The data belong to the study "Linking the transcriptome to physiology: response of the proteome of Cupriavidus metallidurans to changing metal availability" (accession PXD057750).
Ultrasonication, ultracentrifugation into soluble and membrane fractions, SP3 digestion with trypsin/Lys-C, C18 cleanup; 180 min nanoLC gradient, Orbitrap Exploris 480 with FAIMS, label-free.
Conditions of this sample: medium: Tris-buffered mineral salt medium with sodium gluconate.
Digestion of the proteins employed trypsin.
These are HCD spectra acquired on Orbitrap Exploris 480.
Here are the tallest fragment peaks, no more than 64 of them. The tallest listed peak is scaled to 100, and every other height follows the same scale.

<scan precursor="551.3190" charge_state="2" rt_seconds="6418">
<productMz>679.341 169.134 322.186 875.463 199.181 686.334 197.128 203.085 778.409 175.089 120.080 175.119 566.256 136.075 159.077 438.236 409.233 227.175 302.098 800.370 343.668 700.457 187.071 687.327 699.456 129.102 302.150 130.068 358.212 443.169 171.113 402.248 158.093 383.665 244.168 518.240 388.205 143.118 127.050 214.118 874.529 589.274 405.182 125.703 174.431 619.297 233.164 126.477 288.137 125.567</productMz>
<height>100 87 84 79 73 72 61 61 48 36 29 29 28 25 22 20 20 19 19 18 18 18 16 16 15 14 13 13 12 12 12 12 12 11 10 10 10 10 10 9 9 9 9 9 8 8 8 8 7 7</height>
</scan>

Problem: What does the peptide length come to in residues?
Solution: A total of 9 residues.

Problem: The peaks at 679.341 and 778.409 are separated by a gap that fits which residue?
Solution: The distance between the peaks is 99.068, which fits the residue mass of valine (V), 99.068.

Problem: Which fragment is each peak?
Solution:
175.119  y1
322.186  y2
566.256  y4
679.341  y5
778.409  y6
875.463  y7
438.236  y7^2+
227.175  b2
158.093  y1-NH3
199.181  a2
169.134  int PV-CO
197.128  int PV
120.080  immonium F

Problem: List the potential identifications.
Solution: LIPVIEDFR
Confidence: 0.99

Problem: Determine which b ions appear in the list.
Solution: b2.

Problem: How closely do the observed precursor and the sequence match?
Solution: The expected m/z is 551.3188, making the error +0.4 ppm.

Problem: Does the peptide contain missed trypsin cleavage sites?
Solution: There are none.

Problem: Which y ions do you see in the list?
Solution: y1, y2, y4, y5, y6 and y7.